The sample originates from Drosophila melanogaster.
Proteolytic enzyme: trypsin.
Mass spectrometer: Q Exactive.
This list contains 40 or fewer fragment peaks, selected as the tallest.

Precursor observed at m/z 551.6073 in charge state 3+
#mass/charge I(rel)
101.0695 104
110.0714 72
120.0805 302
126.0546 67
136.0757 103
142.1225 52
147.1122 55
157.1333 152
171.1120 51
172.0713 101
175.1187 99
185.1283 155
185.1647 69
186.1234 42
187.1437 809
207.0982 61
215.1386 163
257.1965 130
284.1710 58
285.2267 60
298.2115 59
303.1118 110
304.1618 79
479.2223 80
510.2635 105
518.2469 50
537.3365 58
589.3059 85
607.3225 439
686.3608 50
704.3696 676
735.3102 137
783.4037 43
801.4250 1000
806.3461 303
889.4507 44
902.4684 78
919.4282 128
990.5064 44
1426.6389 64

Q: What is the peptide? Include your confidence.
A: TIGNMFSTPPPPEHK, very strong, 99%

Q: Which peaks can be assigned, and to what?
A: 110.0714: imm(H), 120.0805: imm(F), 147.1122: y(1), 171.1120: IG internal, 172.0713: GN internal, 187.1437: a(2), 215.1386: b(2), 284.1710: y(2), 303.1118: GNM internal, 304.1618: y(5)++, 510.2635: y(4), 589.3059: y(5)-H2O, 607.3225: y(5), 686.3608: y(6)-H2O, 704.3696: y(6), 783.4037: y(7)-H2O, 801.4250: y(7), 902.4684: y(8)

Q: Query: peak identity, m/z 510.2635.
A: m/z 510.2635 = y(4); the last 4 residues (PEHK), charge 1+.

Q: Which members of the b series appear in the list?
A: b2.